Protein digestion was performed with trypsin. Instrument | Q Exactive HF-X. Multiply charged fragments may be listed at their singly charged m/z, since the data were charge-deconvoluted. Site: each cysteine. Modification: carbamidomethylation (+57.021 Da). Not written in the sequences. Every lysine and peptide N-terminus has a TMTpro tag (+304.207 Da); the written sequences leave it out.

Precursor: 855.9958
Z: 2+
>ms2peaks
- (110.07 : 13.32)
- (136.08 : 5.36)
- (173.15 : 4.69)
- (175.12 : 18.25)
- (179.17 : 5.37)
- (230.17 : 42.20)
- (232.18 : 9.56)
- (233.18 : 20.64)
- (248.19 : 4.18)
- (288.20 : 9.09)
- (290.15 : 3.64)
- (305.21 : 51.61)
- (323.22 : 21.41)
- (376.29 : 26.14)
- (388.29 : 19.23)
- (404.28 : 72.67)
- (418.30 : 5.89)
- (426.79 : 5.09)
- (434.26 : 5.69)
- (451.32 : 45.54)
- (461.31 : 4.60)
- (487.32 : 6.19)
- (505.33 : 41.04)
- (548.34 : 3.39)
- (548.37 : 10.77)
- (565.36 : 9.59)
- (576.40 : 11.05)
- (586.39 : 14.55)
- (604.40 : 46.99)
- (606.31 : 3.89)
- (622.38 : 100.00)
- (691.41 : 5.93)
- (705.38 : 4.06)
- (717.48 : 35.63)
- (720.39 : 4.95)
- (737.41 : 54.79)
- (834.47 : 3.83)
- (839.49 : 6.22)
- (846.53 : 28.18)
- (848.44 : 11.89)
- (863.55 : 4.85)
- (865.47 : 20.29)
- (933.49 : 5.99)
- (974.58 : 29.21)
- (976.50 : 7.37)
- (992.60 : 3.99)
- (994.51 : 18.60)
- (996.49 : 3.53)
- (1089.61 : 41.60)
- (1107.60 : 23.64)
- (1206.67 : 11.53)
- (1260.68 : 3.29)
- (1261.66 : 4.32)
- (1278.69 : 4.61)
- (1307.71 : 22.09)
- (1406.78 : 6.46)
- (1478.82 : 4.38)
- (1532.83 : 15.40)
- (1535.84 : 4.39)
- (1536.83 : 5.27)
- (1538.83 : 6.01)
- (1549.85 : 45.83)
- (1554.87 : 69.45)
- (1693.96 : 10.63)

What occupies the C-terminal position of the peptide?
Lysine (K)

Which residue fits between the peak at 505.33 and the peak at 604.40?
The gap amounts to 99.07; the matching residue is valine (V) at residue mass 99.07.

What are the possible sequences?
#1 VTVLEQN(deam)GNK (high)

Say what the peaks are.
305.21: intact tag
376.29: a1
404.28: b1
451.32: y1
487.32: b2-H2O
505.33: b2
548.34: y2-NH3
565.36: y2
576.40: a3
586.39: b3-H2O
604.40: b3
622.38: y3
717.48: b4
720.39: y4-NH3
737.41: y4
846.53: b5
848.44: y5-NH3
865.47: y5
974.58: b6
976.50: y6-H2O
994.51: y6
1089.61: b7
1107.60: y7
1206.67: y8
1260.68: b9
1307.71: y9

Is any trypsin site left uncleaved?
None.

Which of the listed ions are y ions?
y1, y2, y3, y4, y5, y6, y7, y8 and y9.

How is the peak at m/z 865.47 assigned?
That's y5 at m/z 865.47, in other words the last 5 residues (QNGNK), charge 1+.

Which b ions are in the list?
b1, b2, b3, b4, b5, b6, b7 and b9.